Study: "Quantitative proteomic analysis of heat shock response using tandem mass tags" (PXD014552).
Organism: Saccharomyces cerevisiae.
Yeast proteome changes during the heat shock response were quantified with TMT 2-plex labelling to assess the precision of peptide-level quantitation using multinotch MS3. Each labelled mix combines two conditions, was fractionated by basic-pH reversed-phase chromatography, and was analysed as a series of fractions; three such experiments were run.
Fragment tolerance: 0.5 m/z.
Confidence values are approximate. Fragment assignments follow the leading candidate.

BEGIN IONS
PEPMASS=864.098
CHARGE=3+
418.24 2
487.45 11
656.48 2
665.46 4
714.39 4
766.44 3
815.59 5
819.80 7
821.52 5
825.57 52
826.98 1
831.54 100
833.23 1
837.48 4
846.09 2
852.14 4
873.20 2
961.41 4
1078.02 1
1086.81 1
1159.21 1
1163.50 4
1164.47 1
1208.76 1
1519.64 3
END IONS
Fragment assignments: no assignments
Putative peptide: unknown
Observed mass: 2589.272 Da